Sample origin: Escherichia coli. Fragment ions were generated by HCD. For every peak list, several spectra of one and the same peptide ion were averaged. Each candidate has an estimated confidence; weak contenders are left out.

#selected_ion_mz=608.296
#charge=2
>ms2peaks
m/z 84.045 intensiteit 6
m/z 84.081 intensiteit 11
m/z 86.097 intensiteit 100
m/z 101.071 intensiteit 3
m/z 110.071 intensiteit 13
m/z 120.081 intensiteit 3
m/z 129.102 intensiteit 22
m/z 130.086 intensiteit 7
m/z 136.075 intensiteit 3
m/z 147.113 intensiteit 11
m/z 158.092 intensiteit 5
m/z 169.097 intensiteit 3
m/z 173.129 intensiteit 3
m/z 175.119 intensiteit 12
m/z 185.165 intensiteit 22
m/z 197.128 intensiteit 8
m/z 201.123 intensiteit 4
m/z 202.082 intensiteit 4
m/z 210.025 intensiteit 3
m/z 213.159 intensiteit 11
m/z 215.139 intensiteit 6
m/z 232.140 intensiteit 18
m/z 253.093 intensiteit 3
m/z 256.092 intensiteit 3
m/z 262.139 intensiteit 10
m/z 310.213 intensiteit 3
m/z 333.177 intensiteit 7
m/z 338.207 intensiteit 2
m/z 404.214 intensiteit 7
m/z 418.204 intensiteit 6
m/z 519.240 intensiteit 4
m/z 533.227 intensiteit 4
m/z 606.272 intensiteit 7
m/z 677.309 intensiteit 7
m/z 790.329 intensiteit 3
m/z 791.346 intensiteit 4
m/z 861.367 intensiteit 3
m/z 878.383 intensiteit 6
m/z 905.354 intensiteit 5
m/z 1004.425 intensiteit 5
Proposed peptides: {"E[-18.0106]LISNASDAADK": 0.99}
Chemical formula: C50H82N14O21 | Calculated mass: 1214.5779 Da | Explained intensity: 64% | Source protein: Chaperone protein HtpG (htpG, P0A6Z3) | Protein positions: 34-45 | Taxon: Escherichia coli
Fragment matches: 147.113 y1, 262.139 y2, 333.177 y3, 404.214 y4, 519.240 y5, 606.272 y6, 677.309 y7, 791.346 y8, 878.383 y9, 338.207 b3, 129.102 y1-18, 130.086 y1-17, 84.045 a1, 197.128 a2, 310.213 a3, 173.129 internal IS-28, 201.123 internal IS, 202.082 internal SN, 84.081 Imm-K-17, 86.097 Imm-L/I